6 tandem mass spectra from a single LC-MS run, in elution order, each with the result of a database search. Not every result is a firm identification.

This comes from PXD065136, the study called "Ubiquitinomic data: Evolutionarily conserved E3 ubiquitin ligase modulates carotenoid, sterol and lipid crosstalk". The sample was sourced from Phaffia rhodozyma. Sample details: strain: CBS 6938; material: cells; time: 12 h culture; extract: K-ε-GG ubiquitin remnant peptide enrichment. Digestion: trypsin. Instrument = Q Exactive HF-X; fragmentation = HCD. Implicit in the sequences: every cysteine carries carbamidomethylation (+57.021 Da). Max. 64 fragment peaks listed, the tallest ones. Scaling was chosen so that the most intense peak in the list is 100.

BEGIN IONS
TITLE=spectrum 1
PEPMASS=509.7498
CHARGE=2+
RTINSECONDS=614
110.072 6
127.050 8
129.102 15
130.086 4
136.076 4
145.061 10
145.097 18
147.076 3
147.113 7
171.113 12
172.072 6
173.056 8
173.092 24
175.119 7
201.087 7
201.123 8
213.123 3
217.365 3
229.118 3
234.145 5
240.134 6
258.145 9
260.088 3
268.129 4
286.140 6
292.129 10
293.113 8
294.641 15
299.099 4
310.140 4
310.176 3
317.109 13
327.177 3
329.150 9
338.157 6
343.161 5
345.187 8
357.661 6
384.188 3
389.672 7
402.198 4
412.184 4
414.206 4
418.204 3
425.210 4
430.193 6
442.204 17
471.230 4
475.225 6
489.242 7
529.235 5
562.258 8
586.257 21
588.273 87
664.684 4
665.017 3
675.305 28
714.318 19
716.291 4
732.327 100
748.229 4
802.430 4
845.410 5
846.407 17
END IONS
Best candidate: TALGNGSNER, 0.55
Fragment ions:
  175.119 y1
  418.204 y3
  562.258 y5
  846.407 y8
  173.092 b2
  716.291 y7-NH3
  145.097 a2

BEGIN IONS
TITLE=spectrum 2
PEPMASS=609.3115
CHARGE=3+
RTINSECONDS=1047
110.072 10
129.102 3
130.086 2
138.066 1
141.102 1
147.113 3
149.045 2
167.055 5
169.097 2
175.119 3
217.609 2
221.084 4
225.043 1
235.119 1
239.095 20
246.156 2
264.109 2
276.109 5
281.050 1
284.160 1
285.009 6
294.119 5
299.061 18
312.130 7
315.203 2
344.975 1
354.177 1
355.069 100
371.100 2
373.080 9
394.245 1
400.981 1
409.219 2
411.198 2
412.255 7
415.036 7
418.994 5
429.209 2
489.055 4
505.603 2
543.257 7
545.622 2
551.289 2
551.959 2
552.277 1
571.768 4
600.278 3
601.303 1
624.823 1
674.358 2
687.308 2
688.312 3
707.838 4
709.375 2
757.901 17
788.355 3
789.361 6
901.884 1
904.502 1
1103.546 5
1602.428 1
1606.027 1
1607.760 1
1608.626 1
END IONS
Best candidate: SSHPAVYSRPSSSAPPAK, 0.90
Mods: none; Explained intensity: 20%; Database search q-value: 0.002; Protein match: Ribosome biogenesis protein NOP53 (A0A0F7SPW4)
Fragment ions:
  147.113 y1
  315.203 y3
  412.255 y4
  709.375 y14^2
  757.901 y15^2
  505.603 y15^3
  551.289 y16^3
  312.130 b3
  707.838 b14^2
  129.102 y1-H2O
  130.086 y1-NH3
  394.245 y4-H2O
  294.119 b3-H2O
  110.072 imm(H)

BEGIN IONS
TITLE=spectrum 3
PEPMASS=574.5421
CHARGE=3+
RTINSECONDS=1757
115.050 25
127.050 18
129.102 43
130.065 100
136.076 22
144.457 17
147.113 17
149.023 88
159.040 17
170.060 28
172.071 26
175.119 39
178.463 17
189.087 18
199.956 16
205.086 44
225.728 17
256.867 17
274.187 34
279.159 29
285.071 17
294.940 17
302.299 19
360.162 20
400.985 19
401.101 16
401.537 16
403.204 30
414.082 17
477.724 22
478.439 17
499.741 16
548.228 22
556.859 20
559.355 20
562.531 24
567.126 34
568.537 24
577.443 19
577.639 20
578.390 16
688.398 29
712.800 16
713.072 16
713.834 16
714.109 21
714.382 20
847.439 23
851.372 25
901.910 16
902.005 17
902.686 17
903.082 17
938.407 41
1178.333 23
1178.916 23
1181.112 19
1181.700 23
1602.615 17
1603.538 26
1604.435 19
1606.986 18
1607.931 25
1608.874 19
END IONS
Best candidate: none found

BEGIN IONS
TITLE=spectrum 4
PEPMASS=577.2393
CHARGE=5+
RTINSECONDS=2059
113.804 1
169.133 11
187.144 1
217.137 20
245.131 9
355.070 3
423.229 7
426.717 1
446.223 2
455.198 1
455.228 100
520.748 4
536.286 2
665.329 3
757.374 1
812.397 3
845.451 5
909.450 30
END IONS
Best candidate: no reliable match

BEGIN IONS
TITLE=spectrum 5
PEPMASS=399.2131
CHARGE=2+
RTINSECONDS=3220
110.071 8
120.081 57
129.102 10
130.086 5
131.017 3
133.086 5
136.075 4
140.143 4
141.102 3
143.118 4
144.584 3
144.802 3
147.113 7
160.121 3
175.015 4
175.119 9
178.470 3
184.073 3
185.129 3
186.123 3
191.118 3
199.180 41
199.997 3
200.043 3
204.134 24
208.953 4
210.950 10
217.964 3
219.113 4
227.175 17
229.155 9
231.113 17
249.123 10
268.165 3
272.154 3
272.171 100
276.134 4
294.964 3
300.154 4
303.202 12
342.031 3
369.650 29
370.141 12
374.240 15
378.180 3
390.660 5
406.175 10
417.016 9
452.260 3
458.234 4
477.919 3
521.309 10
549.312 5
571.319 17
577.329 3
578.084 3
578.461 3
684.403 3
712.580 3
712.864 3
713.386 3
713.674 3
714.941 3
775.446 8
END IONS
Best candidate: EFFAVGK, 0.90
Mods: none; Explained intensity: 28%; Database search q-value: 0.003; Protein match: proline--tRNA ligase (A0A0F7SWX8)
Fragment ions:
  147.113 y1
  204.134 y2
  303.202 y3
  374.240 y4
  521.309 y5
  129.102 y1-H2O
  130.086 y1-NH3
  186.123 y2-H2O
  406.175 b3-H2O
  249.123 a2
  120.081 imm(F)

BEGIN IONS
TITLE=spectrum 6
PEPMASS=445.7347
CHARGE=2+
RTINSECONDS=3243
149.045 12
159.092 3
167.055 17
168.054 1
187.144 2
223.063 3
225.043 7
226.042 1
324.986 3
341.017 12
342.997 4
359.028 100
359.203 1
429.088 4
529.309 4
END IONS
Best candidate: TIWEDVK, 0.20; or TLWEDVK, 0.05
Mass alone cannot separate the I and L versions.
Fragment ions (top candidate):
  187.144 a2
  159.092 imm(W)